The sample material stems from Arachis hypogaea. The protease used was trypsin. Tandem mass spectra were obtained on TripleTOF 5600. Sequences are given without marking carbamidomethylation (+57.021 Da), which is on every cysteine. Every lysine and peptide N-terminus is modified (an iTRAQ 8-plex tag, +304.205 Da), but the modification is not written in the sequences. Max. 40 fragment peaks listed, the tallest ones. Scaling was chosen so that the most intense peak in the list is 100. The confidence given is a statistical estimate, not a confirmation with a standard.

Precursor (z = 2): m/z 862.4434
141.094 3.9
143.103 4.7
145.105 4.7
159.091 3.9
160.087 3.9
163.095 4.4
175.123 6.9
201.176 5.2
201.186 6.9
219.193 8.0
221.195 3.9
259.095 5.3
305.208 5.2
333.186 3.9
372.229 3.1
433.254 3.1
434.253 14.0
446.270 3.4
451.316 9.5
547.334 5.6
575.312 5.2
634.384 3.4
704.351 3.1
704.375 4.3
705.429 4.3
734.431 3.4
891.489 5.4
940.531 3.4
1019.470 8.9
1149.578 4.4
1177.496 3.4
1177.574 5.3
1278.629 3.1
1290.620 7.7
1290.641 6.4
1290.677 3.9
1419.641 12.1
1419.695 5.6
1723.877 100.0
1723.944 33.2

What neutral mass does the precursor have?
Take the m/z, subtract 1.00728, multiply what remains by 2, and you get 1722.872 Da.

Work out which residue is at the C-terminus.
Arginine (R).

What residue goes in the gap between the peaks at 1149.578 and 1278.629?
Subtraction gives 129.051, which matches the residue mass of glutamate (E) (129.043).

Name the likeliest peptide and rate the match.
ELSAWEEELSAR
Confidence in the match: firm
Could also be: none

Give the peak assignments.
imm(W) at 159.091, y3 at 333.186, b1 at 434.253, y4 at 446.270, b2 at 547.334, y5 at 575.312, b3 at 634.384, y6 at 704.351, b5 at 891.489, y8 at 1019.470, b7 at 1149.578, b8 at 1278.629, y11 at 1290.641, prec at 1723.877